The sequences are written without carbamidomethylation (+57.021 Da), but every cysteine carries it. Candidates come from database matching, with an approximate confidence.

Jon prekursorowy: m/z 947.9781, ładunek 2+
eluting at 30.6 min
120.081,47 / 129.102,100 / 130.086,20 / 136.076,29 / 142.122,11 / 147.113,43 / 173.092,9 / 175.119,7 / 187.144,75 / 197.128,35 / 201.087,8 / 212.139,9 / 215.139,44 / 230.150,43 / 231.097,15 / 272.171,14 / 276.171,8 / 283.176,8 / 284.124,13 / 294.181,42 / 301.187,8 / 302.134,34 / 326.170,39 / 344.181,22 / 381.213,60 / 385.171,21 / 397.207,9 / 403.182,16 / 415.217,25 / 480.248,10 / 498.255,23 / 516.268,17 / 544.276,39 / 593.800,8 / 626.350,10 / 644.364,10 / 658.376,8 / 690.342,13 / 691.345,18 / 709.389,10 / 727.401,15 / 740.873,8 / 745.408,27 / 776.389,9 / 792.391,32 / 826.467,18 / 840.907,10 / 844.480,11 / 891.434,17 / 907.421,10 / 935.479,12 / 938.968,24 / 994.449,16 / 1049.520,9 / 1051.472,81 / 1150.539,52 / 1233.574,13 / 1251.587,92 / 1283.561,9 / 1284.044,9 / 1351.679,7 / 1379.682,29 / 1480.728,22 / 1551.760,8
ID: ITEATKTVGSDTFYSFK
Chance of being right: 0.99
Formula: C86H131N19O29
Precursor mass error: +3.0 ppm
Matched intensity: 92%
Protein: Kininogen-1 (KNG1, P01042)
Protein positions: 59-75
Organism: Homo sapiens
Order taken from the database: none
Ion assignments: 120.081 is imm F, 129.102 is y1-H2O, 130.086 is y1-NH3, 136.076 is imm Y, 147.113 is y1, 173.092 is internal-AT, 187.144 is a2, 197.128 is b2-H2O, 201.087 is internal-EA, 212.139 is internal-TK-H2O, 215.139 is b2, 230.150 is internal-TK, 231.097 is internal-TE, 276.171 is y2-H2O, 283.176 is internal-ATK-H2O, 284.124 is internal-TEA-H2O, 294.181 is y2, 301.187 is internal-ATK, 302.134 is internal-TEA, 326.170 is b3-H2O, 344.181 is b3, 381.213 is y3, 397.207 is b4-H2O, 403.182 is internal-TEAT, 415.217 is b4, 498.255 is b5-H2O, 516.268 is b5, 544.276 is y4, 593.800 is b12-H2O++, 626.350 is b6-H2O, 644.364 is b6, 690.342 is y12++, 691.345 is y5, 727.401 is b7-H2O, 740.873 is y13++, 745.408 is b7, 776.389 is y14++, 792.391 is y6, 826.467 is b8-H2O, 840.907 is y15++, 844.480 is b8, 891.434 is y16++, 907.421 is y7, 938.968 is precursor-H2O++, 994.449 is y8, 1051.472 is y9, 1150.539 is y10, 1233.574 is y11-H2O, 1251.587 is y11, 1351.679 is b13, 1379.682 is y12, 1480.728 is y13, 1551.760 is y14

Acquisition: The sample material stems from Homo sapiens. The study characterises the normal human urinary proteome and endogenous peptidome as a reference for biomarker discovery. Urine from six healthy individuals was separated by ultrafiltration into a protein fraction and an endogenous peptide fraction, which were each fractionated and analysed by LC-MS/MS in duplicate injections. Sample details: material: urine; clinical group: healthy; extract: protein fraction (ultrafiltration retentate, digested); fraction: fraction 6; method: LC-MS/MS, Q Exactive. Fragmentation | HCD.